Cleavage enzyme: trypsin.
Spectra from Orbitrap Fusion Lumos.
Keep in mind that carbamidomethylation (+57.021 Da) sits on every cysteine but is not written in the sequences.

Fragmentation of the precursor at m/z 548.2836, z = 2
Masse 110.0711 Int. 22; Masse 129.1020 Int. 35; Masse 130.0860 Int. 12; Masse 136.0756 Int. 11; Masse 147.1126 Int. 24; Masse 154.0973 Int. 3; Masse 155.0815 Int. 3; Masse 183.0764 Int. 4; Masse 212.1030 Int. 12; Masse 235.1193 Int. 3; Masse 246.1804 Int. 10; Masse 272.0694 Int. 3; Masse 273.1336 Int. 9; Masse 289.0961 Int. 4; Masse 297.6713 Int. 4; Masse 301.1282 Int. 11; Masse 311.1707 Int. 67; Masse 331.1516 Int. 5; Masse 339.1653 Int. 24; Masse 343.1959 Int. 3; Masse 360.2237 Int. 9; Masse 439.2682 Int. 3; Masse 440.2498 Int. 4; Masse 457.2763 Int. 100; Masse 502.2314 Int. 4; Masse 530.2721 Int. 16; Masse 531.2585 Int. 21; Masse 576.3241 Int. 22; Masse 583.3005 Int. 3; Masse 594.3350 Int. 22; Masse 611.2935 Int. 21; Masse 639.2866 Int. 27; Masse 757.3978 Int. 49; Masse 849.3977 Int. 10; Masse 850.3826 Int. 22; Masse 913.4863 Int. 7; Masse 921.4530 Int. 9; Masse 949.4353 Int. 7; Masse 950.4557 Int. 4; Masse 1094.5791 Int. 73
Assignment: (pyro)-QAGVYHPNVK
Chance of being right: 0.99
Modified residues: cyclisation to pyroglutamate on the N-terminus
Chemical formula: C50H74N14O14
Monoisotopic mass: 1094.5509 Da
Precursor error: +1.6 ppm
Intensity explained: 74%
Bond coverage: 7 of 9
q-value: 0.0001
Observed mass: 1094.553 Da
Residues the ladder does not order: Q1-A2, G3-V4
Ions assigned: 147.1126 [y1], 246.1804 [y2], 360.2237 [y3], 457.2763 [y4], 594.3350 [y5], 297.6713 [y5²⁺], 757.3978 [y6], 913.4863 [y8], 183.0764 [b2], 339.1653 [b4], 502.2314 [b5], 639.2866 [b6], 850.3826 [b8], 129.1020 [y1-H2O], 130.0860 [y1-NH3], 343.1959 [y3-NH3], 439.2682 [y4-H2O], 440.2498 [y4-NH3], 155.0815 [a2], 212.1030 [a3], 311.1707 [a4], 611.2935 [a6], 235.1193 [HP internal], 273.1336 [YH-CO internal], 301.1282 [YH internal], 110.0711 [imm(H)], 136.0756 [imm(Y)]